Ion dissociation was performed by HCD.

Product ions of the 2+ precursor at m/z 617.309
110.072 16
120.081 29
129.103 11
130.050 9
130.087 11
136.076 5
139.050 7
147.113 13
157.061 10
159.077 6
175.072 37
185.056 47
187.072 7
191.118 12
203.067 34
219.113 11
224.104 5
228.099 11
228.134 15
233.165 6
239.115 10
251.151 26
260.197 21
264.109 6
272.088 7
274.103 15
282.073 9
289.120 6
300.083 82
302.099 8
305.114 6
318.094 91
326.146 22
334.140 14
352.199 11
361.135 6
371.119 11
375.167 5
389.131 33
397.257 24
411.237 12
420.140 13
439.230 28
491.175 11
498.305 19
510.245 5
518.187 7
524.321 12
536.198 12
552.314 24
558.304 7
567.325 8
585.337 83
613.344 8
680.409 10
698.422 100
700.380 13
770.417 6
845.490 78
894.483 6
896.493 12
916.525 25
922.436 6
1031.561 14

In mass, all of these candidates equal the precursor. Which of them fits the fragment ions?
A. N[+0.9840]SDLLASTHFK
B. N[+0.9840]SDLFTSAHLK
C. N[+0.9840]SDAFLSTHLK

Option C.

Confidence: 99%
Peak assignments: y6 = 698.42, b3 = 318.09, y5 = 585.34, b3-18 = 300.08, y7 = 845.49, b2-18 = 185.06, a2 = 175.07, b2 = 203.07, b4 = 389.13, imm. F = 120.08, internal LSTH = 439.23, internal HL = 251.15, y8 = 916.53, y3 = 397.26, internal STH = 326.15, y2 = 260.20, y4 = 498.31, imm. H = 110.07, internal SDA = 274.10, y9 = 1031.56, internal DAF = 334.14, y1 = 147.11, b5 = 536.20, internal AF-28 = 191.12, b4-18 = 371.12, y1-17 = 130.09, y1-18 = 129.10, internal THL = 352.20, internal AF = 219.11, y6-18 = 680.41, internal TH = 239.12, y5-18 = 567.33, internal DA = 187.07, b5-18 = 518.19, internal DA-28 = 159.08, a4 = 361.14